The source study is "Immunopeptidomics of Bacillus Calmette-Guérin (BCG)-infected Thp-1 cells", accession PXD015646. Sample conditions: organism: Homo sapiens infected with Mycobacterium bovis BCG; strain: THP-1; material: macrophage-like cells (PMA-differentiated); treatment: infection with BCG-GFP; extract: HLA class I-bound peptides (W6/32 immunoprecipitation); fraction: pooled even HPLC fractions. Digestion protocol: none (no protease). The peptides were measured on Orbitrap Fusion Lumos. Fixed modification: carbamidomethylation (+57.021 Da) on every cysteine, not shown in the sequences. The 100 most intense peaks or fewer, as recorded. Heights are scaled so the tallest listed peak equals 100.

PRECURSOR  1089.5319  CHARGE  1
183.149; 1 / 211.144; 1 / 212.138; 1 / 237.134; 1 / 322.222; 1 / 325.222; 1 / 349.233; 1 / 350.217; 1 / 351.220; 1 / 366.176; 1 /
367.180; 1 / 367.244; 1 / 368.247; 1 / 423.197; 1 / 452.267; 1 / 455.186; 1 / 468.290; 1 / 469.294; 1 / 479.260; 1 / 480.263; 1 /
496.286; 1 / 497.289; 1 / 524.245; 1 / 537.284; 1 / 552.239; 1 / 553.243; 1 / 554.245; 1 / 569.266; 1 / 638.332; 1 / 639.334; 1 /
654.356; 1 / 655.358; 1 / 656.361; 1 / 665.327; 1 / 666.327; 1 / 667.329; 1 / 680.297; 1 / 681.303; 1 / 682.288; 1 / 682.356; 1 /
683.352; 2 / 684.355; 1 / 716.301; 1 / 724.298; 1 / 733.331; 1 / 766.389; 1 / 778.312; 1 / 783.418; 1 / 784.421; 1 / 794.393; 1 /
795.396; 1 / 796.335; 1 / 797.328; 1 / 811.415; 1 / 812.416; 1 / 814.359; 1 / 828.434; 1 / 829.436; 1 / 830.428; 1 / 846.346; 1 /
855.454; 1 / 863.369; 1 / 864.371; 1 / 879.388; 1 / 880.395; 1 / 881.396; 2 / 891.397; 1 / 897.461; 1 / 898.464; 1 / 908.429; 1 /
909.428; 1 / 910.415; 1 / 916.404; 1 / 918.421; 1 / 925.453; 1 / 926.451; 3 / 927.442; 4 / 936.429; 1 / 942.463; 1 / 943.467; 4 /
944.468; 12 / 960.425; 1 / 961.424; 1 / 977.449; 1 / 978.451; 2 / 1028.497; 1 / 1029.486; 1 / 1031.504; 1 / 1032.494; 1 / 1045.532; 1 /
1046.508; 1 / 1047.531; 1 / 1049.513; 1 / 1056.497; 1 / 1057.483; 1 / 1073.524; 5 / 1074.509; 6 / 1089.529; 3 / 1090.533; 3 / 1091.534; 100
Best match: LPREGEQNF
Estimated confidence: low
Observed mass: 1088.525 Da
Assignments:
183.149	a2
211.144	b2
367.244	b3
368.247	b3 M+1
468.290	a4
479.260	b4-NH3
496.286	b4
654.356	a6
665.327	b6-NH3
682.356	b6
879.388	y7
1089.529	precursor
1090.533	precursor M+1